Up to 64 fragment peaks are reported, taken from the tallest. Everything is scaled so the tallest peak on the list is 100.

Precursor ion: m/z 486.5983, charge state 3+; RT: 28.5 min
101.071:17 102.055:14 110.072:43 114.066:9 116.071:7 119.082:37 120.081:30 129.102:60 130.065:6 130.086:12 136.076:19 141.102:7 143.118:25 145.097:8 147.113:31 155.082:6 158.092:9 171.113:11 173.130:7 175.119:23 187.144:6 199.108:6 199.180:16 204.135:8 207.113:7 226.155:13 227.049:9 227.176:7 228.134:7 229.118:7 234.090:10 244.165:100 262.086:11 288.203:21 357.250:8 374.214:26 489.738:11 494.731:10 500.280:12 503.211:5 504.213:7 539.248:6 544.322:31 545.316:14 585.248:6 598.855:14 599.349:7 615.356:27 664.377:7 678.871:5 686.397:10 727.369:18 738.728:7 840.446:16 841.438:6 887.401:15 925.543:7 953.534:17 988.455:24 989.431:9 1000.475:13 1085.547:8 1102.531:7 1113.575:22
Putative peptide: TC[Carbamidomethyl]LRVENDIIPK
P(correct): 99%
Theoretical neutral mass: 1456.7708 Da
Error: +1.6 ppm
Explained intensity: 32%
Cleavages seen: 6 of 11
Source protein: Uncharacterized protein (ANACAC_01049, B0MBM8)
Position in protein: 63-74
Protein's organism: Anaerostipes caccae
Ions assigned: 102.055 (Imm-E); 129.102 (y1-H2O); 130.086 (y1-NH3); 147.113 (y1); 226.155 (y2-H2O); 234.090 (a2); 244.165 (y2); 262.086 (b2); 357.250 (y3); 494.731 (b8²⁺); 598.855 (y10²⁺); 678.871 (y11²⁺); 988.455 (b8)

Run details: Organisms in this study: Anaerostipes caccae and Pseudoramibacter alactolyticus. Recorded for this sample: material: cells; time: mid-exponential phase. Enzymatic digestion was performed using trypsin. Instrument: Q Exactive, HCD.